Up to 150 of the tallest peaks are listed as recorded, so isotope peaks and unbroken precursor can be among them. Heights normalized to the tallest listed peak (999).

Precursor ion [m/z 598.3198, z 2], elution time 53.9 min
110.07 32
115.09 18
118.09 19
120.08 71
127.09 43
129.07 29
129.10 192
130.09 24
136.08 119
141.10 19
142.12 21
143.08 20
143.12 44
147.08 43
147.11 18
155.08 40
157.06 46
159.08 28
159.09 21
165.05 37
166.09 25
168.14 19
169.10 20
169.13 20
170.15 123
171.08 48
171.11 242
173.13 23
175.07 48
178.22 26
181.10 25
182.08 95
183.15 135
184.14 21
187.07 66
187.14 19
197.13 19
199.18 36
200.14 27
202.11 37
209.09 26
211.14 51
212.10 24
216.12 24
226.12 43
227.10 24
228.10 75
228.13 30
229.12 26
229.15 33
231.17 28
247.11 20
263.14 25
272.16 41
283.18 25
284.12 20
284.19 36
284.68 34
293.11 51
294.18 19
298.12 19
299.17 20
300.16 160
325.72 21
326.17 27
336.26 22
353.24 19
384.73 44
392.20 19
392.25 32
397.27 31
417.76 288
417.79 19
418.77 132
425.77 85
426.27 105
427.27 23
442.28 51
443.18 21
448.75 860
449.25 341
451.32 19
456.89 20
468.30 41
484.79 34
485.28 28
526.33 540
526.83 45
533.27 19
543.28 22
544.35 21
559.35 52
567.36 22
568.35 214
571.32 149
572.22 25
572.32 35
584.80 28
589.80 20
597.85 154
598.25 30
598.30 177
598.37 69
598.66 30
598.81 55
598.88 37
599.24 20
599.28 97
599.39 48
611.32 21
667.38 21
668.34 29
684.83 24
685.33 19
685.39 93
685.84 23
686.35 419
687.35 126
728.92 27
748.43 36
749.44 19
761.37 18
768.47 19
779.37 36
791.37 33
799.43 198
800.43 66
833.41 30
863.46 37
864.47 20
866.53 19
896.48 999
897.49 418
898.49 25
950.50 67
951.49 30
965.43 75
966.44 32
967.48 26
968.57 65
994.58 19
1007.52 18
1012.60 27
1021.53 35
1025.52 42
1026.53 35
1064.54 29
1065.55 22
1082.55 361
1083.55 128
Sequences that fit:
- IGEPIDERGPI [0.99]
Modified residues: none
Molecular formula: C52H86N14O18
Precursor error: +0.5 ppm
Matched intensity: 49%
Cleavages seen: 9 of 10
Protein match: ATP synthase F(1) complex subunit beta, mitochondrial (ATP5F1B, P06576)
Neutral mass: 1194.625 Da
Peak annotations:
127.09,int(GP-CO)
143.12,a2
155.08,int(GP)
159.08,int(GE-CO)
171.11,b2
187.07,int(GE)
209.09,int(EP-H2O)
211.14,y2-H2O
227.10,int(EP)
229.12,int(ID)
229.15,y2
272.16,a3
284.12,int(GEP)
300.16,b3
326.17,int(PID)
442.28,y4
448.75,y8++
449.25,y8++ iso1
571.32,y5
572.32,y5 iso1
589.80,precursor-NH3++
611.32,int(PIDER)
668.34,y6-H2O
686.35,y6
687.35,y6 iso1
799.43,y7
800.43,y7 iso1
896.48,y8
897.49,y8 iso1
898.49,y8 iso2
967.48,b9
1007.52,y9-H2O
1025.52,y9
1026.53,y9 iso1
1064.54,b10
1065.55,b10 iso1
1082.55,y10
1083.55,y10 iso1

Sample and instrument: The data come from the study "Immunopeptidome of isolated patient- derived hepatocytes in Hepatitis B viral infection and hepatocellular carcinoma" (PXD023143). Organism of origin: Homo sapiens. Experimental condition: extract: HLA-I bound peptides (immunoprecipitation). Note that the peptides were measured with no protease digestion. Fragmentation by HCD; spectra measured on Orbitrap Fusion Lumos.